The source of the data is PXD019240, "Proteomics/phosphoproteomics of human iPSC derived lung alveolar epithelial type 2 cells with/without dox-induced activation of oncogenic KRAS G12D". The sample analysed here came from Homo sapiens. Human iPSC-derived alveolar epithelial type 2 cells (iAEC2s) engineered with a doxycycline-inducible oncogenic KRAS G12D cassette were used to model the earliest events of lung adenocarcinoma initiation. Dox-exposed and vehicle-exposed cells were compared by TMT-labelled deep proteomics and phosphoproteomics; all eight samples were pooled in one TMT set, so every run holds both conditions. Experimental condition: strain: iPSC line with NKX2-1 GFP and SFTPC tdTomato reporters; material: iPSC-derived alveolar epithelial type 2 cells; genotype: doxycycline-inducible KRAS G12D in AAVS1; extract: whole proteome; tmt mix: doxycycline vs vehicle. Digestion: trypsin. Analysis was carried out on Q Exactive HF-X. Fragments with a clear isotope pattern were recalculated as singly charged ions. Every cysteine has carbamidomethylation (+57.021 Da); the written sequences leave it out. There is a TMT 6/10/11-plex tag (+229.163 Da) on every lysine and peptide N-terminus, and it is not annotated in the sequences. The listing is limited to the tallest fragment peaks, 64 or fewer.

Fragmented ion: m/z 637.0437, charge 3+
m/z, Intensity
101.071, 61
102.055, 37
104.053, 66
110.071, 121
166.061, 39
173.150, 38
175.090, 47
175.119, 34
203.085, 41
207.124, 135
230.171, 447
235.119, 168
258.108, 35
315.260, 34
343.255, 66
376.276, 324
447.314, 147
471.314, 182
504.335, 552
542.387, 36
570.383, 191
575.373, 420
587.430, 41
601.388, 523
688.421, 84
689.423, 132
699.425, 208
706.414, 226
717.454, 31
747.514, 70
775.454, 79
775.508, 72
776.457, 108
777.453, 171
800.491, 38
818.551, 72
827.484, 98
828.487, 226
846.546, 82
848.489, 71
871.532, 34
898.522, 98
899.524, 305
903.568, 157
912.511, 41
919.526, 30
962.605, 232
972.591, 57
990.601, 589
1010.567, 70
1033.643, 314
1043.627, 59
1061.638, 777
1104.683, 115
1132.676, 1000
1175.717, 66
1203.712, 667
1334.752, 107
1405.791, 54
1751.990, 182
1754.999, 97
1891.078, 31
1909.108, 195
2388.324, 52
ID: KSTAGSAAAMAGAK, probability 0.99
Modified residues: only the fixed ones
Monoisotopic mass: 1908.1071 Da
Share of listed intensity explained: 67%
Cleavages seen: 12 of 13
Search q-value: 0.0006
Protein match: Chromatin-remodeling ATPase INO80 (INO80, Q9ULG1)
Location: 1451-1464
Organism: Homo sapiens
Order not fixed by the main ion series: S2-T3
Peak assignments: 104.05 (imm M), 175.09 (int(AM-CO)), 203.09 (int(AM)), 230.17 (cleaved tag), 376.28 (y1), 447.31 (y2), 504.34 (y3), 575.37 (y4), 587.43 (b1), 706.41 (y5), 747.51 (a3), 775.51 (b3), 777.45 (y6), 818.55 (a4), 846.55 (b4), 848.49 (y7), 903.57 (b5), 919.53 (y8), 962.61 (a6), 972.59 (b6-H2O), 990.60 (b6), 1033.64 (a7), 1043.63 (b7-H2O), 1061.64 (b7), 1104.68 (a8), 1132.68 (b8), 1175.72 (a9), 1203.71 (b9), 1334.75 (b10), 1405.79 (b11), 1909.11 (precursor)